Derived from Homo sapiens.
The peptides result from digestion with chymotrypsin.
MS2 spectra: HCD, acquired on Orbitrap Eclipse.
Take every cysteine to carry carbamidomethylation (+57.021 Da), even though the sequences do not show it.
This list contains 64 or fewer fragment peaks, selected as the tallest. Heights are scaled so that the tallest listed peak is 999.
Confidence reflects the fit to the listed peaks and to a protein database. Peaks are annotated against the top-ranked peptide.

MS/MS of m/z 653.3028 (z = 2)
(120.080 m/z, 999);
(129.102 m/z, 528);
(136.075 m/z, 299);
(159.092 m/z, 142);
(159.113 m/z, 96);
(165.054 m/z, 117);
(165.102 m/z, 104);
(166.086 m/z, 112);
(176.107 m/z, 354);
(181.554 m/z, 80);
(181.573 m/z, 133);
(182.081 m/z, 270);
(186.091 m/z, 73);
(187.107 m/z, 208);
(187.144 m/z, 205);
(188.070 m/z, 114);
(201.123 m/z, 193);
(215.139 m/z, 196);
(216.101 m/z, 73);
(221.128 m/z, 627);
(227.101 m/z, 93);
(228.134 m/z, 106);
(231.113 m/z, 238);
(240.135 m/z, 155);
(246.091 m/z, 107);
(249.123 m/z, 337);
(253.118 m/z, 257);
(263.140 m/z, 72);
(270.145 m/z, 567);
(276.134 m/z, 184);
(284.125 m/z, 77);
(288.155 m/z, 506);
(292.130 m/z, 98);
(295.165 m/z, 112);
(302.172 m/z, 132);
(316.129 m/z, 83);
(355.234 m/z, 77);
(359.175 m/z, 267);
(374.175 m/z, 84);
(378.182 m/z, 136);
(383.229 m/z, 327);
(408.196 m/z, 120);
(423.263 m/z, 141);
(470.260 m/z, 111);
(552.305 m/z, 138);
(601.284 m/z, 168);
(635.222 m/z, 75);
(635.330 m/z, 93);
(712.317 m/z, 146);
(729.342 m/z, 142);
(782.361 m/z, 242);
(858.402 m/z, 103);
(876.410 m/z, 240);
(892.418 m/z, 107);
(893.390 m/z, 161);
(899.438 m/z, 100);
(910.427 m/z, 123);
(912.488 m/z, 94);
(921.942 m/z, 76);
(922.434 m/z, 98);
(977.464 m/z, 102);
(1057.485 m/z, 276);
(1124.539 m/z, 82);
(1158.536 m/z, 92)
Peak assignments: 182.081 y1 | 295.165 y2 | 423.263 y3 | 552.305 y4 | 782.361 y6 | 910.427 y7 | 1057.485 y8 | 1158.536 y9 | 249.123 b2 | 1124.539 b9 | 892.418 y7-H2O | 893.390 y7-NH3 | 231.113 b2-H2O | 378.182 b3-H2O | 221.128 a2 | 120.080 immonium F | 136.075 immonium Y
Candidate: FTFQDDEKLY (almost certain, 99%)
Mods: none | Chemical formula: C61H84N12O20 | Calculated monoisotopic mass: 1304.5925 Da | Precursor mass error: -1.1 ppm | Matched intensity: 37% | Bonds covered: 8 of 9